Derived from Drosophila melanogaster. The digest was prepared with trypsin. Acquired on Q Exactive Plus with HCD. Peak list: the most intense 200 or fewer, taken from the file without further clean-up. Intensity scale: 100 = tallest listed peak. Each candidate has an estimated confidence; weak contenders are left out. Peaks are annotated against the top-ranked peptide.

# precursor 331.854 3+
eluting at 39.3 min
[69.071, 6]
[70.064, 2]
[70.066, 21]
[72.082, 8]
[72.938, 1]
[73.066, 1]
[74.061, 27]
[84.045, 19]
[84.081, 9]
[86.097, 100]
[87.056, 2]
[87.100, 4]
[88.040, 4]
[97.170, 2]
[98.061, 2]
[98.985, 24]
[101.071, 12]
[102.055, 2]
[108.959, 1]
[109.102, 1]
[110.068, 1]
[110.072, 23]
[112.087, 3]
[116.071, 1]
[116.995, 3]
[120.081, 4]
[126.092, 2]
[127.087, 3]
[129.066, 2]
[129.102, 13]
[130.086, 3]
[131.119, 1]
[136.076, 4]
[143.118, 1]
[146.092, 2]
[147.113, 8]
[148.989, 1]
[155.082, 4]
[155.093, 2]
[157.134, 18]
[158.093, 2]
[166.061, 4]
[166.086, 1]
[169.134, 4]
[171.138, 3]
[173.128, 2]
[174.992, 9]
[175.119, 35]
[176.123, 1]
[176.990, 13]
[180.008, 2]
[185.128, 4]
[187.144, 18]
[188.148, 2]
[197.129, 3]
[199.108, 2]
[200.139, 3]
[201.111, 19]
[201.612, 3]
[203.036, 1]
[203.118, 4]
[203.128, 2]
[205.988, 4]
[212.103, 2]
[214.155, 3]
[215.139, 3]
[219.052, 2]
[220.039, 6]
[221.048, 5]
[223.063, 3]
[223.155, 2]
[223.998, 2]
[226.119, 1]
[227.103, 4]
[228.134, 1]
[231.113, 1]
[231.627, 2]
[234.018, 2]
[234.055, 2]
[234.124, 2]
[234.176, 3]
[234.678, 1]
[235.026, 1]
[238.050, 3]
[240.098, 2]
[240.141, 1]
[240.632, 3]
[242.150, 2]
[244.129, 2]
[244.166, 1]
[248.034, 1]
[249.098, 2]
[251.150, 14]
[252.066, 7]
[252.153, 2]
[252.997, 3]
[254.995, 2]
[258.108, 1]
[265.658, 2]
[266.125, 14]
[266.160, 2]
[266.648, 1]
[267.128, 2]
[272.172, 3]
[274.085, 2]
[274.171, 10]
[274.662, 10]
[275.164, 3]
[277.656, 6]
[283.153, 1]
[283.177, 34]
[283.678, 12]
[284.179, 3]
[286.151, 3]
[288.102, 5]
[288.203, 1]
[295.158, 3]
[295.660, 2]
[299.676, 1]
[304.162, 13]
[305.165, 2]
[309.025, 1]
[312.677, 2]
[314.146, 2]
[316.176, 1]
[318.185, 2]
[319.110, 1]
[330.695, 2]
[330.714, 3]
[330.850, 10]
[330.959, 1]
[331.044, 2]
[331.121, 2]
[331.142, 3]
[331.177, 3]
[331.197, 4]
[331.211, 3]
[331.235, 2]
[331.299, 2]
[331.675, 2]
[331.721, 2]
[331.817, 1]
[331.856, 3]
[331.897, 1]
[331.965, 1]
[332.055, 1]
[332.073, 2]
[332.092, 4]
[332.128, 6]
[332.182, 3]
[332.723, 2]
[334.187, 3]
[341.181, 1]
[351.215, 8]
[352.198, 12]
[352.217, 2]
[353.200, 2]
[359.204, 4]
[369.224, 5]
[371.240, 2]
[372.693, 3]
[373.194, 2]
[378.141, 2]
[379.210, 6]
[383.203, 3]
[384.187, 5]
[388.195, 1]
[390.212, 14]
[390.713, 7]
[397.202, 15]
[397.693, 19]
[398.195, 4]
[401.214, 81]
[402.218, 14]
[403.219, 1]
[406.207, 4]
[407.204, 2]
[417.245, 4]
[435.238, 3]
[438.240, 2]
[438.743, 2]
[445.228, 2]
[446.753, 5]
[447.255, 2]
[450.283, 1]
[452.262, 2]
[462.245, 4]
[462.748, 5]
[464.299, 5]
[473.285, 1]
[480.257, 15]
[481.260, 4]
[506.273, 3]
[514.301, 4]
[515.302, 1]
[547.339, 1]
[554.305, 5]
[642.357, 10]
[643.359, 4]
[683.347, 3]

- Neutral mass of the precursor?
  Neutral mass: 992.540 Da; formula: (m/z − 1.00728) × 3.

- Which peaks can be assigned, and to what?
  y1 175.119; y2 304.162; y3 401.214; y3++ 201.111; y4 514.301; y5 642.357; y6++ 390.212; y7++ 446.753; b2 215.139; b3 352.198; b4 480.257; b4++ 240.632; y1-NH3 158.093; y2-H2O 286.151; y3-H2O 383.203; y3-NH3 384.187; y5-H2O++ 312.677; y7-NH3++ 438.240; b2-H2O 197.129; b3-H2O 334.187; b4-H2O 462.245; b4-H2O++ 231.627; a1 74.061; a2 187.144; a4 452.262; parent+++ 331.856; PE-CO internal 199.108; QI-CO internal 214.155; LH-CO internal 223.155; PE internal 227.103; QI internal 242.150; LH internal 251.150; HQ internal 266.125; LHQ internal 379.210; imm(P) 70.066; imm(E-H2O) 84.045; imm(L/I) 86.097; imm(Q) 101.071; imm(E) 102.055; imm(H) 110.072; imm(R-NH3) 112.087; imm(L/I) M+1 87.100; y1 M+1 176.123; a2 M+1 188.148; y3++ M+1 201.612; LH internal M+1 252.153; HQ internal M+1 267.128; y2 M+1 305.165; b3 M+1 353.200; y6++ M+1 390.713; y3 M+1 402.218; y3 M+2 403.219; y7-NH3++ M+1 438.743; y7++ M+1 447.255; b4 M+1 481.260; y4 M+1 515.302; y5 M+1 643.359

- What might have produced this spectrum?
    TLHQIPER | confident

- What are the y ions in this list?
  y1, y2, y3, y4, y5, y6 and y7.